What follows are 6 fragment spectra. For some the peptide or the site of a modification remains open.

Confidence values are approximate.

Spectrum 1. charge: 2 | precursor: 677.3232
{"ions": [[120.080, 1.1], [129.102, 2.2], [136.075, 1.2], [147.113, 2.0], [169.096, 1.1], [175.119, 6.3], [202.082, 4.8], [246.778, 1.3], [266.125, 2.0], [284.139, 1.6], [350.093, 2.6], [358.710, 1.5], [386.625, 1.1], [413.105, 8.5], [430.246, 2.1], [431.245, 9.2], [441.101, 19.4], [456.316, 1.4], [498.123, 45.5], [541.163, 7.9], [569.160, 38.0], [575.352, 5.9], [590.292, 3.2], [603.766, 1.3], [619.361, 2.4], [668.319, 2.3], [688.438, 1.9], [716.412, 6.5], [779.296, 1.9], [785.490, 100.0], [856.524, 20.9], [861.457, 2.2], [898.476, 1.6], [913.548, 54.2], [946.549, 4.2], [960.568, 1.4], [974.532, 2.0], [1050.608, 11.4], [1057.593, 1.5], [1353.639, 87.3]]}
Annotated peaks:
175.12 y1
575.35 y5
688.44 y6
785.49 y7
856.52 y8
913.55 y9
1050.61 y10
441.10 b3
498.12 b4
569.16 b5
779.30 b7
413.11 a3
541.16 a5
668.32 precursor-18^2
1353.64 precursor
169.10 int. AP
266.13 int. HGA
Peptide call: C(pyrocam)C(cam)HGAPLSSILR (prob. 90%)

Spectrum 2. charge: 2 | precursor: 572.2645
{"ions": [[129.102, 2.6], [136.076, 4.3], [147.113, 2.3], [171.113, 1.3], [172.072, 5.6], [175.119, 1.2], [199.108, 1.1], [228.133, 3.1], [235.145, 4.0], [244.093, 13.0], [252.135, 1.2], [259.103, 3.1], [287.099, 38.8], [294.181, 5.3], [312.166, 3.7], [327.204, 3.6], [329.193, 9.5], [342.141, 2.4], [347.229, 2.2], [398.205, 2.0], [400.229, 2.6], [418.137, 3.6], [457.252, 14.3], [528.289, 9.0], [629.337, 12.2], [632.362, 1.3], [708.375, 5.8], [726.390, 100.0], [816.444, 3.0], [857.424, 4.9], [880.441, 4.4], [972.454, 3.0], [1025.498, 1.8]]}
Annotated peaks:
175.12 y1
329.19 y3
400.23 y4
457.25 y5
528.29 y6
629.34 y7
726.39 y8
857.42 y9
972.45 y10
172.07 b2
287.10 b3
418.14 b4
312.17 y3-17
708.38 y8-18
259.10 a3
171.11 int. PT-28
199.11 int. PT
398.21 int. PTAGA
Peptide call: (carb)-GADMPTAGAPGR (prob. 90%)

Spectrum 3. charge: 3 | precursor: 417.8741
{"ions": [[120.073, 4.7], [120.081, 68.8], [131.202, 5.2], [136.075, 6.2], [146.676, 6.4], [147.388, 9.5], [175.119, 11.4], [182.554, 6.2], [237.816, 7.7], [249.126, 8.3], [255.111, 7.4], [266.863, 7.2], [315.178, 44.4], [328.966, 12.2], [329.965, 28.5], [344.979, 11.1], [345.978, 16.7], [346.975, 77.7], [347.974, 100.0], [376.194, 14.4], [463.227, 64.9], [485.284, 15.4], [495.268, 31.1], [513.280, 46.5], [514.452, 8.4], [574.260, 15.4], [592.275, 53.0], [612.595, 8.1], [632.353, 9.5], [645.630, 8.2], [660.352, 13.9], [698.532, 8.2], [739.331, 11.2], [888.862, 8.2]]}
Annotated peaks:
175.12 y1
376.19 y3
463.23 y4
592.28 y5
315.18 b3
513.28 b5
660.35 b6
574.26 y5-18
495.27 b5-18
485.28 a5
632.35 a6
249.13 int. TF
120.08 Imm-F
Peptide call: RSAPTFESSNR (prob. 99%)

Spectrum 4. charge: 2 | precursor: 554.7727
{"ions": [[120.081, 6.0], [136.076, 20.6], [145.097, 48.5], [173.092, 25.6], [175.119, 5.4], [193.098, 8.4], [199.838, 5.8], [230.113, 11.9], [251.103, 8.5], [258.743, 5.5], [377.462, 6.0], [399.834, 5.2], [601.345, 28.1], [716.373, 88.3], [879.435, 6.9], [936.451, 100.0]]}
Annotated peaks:
175.12 y1
601.35 y5
716.37 y6
879.44 y7
936.45 y8
173.09 b2
230.11 b3
145.10 a2
136.08 Imm-Y
Peptide call: TAGYN(deam)NVNVR (prob. 95%)

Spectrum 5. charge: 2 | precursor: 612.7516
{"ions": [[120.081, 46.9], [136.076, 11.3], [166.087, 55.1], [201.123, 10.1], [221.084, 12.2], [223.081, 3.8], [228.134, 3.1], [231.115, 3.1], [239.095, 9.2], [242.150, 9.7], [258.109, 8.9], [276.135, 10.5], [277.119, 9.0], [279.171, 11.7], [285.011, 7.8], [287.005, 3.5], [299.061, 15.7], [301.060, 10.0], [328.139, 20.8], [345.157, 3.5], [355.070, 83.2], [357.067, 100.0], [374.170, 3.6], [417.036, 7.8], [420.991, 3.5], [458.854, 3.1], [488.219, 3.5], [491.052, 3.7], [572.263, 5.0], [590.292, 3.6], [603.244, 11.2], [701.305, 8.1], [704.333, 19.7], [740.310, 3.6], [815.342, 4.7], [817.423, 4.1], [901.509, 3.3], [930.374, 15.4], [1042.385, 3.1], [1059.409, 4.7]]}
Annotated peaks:
166.09 y1
328.14 b2
572.26 b4
701.31 b5
815.34 b6
930.37 b7
1059.41 b8
277.12 y2-18
1042.39 b8-17
374.17 int. PFE
603.24 int. PFEND
120.08 Imm-F
Peptide call: (carb)-FHPFENDEF (prob. 80%); other (prob. 20%)

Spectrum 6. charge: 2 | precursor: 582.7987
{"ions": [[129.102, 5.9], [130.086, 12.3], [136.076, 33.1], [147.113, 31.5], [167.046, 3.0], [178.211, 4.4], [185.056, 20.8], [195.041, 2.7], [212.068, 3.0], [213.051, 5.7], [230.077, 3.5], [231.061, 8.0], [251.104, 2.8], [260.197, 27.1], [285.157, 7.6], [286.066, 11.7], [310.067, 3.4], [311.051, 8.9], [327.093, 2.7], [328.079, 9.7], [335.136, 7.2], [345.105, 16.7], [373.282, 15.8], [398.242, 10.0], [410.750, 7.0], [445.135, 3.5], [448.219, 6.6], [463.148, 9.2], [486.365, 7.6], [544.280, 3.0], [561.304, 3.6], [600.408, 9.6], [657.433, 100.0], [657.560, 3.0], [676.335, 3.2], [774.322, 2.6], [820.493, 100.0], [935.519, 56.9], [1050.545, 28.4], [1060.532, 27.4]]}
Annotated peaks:
147.11 y1
260.20 y2
373.28 y3
486.37 y4
600.41 y5
657.43 y6
820.49 y7
410.75 y7^2
935.52 y8
1050.55 y9
230.08 b2
345.11 b3
129.10 y1-18
130.09 y1-17
212.07 b2-18
213.05 b2-17
327.09 b3-18
328.08 b3-17
231.06 int. N(deam)D
285.16 int. GNL
335.14 int. YGN
398.24 int. GNLL
448.22 int. YGNL
136.08 Imm-Y
Peptide call: NN(deam)DYGNLLIK (prob. 90%); N(deam)NDYGNLLIK (prob. 10%)

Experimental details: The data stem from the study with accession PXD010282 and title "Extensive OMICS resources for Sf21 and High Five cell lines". Species in the dataset: Spodoptera frugiperda and Trichoplusia ni. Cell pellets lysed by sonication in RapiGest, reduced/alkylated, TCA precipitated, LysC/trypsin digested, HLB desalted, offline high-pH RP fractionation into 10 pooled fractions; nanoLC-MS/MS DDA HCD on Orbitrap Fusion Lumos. The peptides come from proteins digested with trypsin. Note that fragments of known charge are reported as if singly charged.